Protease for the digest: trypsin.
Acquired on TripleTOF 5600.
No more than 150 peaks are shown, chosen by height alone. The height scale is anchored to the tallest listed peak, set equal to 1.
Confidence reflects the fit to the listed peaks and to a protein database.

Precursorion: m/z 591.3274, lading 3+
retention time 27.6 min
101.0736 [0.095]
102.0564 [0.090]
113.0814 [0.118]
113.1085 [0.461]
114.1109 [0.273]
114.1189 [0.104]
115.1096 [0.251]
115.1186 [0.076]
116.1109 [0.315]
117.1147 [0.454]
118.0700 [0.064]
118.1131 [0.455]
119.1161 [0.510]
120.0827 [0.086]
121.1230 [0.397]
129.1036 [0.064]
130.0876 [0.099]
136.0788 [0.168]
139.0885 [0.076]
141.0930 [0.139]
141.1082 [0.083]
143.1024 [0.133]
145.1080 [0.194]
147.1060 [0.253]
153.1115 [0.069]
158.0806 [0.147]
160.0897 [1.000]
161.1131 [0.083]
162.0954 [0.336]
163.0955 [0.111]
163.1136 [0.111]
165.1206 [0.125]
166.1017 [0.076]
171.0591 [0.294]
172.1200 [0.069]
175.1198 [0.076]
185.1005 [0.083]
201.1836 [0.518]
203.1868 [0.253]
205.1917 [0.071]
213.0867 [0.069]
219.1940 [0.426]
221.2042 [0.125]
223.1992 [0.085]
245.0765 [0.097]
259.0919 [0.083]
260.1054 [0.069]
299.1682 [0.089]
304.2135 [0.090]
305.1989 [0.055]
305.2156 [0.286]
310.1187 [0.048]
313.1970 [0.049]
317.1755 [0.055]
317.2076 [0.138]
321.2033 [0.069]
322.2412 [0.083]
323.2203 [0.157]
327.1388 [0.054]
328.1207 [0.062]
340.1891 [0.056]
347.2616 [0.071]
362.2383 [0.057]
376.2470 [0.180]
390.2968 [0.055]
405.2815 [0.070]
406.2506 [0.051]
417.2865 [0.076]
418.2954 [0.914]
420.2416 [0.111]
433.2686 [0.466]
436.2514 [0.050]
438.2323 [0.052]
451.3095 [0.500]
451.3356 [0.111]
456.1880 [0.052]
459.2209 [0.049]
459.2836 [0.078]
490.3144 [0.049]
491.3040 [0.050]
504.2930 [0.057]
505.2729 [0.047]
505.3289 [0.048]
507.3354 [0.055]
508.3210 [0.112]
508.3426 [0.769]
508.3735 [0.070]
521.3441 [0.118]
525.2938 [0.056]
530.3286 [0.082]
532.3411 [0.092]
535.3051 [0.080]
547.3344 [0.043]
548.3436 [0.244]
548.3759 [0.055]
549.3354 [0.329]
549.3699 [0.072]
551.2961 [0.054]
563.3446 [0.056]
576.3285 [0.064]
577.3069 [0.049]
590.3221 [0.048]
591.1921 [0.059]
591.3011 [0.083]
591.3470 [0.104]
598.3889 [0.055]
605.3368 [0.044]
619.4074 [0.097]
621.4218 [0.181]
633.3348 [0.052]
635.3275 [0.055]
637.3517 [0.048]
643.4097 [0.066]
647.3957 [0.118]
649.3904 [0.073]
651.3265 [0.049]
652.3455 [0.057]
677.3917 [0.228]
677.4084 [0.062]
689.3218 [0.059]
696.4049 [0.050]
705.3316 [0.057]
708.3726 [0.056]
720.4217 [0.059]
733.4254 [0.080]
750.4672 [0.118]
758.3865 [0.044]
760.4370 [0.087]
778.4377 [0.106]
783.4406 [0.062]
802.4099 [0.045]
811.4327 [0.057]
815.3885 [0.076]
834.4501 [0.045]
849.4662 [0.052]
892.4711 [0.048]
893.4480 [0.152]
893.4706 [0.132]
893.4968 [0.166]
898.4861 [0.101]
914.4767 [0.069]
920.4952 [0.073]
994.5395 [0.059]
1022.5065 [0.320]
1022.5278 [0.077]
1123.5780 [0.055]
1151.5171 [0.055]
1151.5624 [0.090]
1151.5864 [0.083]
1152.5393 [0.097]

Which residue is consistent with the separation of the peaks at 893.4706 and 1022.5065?
The peaks are 129.0359 apart, matching glutamate (E) with residue mass 129.0426.

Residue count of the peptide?
Length: 10 residues.

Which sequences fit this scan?
1. (itraq8)-IMQTDEEIGK(itraq8) (confidence 99%)

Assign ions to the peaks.
| m/z | ion |
|---|---|
| 418.2954 | b1 |
| 508.3426 | y2 |
| 119.1161 | reporter ion |
| 451.3095 | y1 |
| 113.1085 | reporter ion |
| 118.1131 | reporter ion |
| 117.1147 | reporter ion |
| 549.3354 | b2 |
| 1022.5065 | b6 |
| 116.1109 | reporter ion |
| 114.1109 | reporter ion |
| 115.1096 | reporter ion |
| 677.3917 | b3 |
| 621.4218 | y3 |
| 893.4706 | b5 |
| 521.3441 | a2 |
| 750.4672 | y4 |
| 778.4377 | b4 |
| 114.1189 | reporter ion |
| 1151.5624 | b7 |
| 760.4370 | b4-H2O |
| 733.4254 | y4-NH3 |
| 115.1186 | reporter ion |
| 649.3904 | a3 |
| 994.5395 | y6 |
| 390.2968 | a1 |
| 491.3040 | y2-NH3 |

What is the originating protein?
Dr1-associated corepressor (Drap1, Q9D6N5), residues 20 to 29.

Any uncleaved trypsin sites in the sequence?
No site was missed.

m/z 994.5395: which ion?
The annotation at m/z 994.5395 is y6, which stands for the last 6 residues (DEEIGK), charge 1+.

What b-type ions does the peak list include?
b1, b2, b3, b4, b5, b6 and b7.